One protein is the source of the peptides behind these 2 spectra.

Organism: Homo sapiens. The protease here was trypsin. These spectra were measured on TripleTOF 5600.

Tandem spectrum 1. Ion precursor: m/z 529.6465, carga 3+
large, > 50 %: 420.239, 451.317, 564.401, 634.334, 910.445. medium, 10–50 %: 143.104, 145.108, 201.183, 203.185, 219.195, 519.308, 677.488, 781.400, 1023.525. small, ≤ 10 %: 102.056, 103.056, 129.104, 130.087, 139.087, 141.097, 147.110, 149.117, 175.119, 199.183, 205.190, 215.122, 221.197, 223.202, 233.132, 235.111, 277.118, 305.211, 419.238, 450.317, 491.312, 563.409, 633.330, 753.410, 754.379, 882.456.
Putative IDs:
#1 (+304.21)-DVDFELIK(+304.21) [99%]
Assigned peaks:
102.056	imm E
277.118	internal-FE
305.211	whole tag
420.239	b1+
451.317	y1+
491.312	a2+
519.308	b2+
564.401	y2+
634.334	b3+
677.488	y3+
753.410	a4+
781.400	b4+
882.456	a5+
910.445	b5+
1023.525	b6+

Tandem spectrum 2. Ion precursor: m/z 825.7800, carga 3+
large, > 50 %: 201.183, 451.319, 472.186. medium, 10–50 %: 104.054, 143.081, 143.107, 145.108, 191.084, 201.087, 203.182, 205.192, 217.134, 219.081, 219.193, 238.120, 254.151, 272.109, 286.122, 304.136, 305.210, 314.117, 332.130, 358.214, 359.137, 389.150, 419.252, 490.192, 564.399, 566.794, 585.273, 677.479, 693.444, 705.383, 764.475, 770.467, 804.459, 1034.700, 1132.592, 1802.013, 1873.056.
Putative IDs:
#1 (+42.01)-ASMGTLAFDEYGRPFLIIK(+304.21) [99%]
Assigned peaks:
104.054	imm M
191.084	internal-SM-CO
201.087	b2+
219.081	internal-SM
304.136	a3+
314.117	b3-H2O+
332.130	b3+
358.214	internal-PFL
389.150	b4+
451.319	y1+
472.186	b5-H2O+
490.192	b5+
564.399	y2+
585.273	b6-H2O+
677.479	y3+
770.467	y10++
1034.700	y6+
1802.013	y12+
1873.056	y13+

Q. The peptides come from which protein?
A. T-complex protein 1 subunit epsilon (CCT5, P48643).

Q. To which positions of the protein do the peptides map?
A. ASMGTLAFDEYGRPFLIIK (2-20), DVDFELIK (203-210).

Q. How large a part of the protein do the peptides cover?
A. 5%, that is 27 of 541 residues.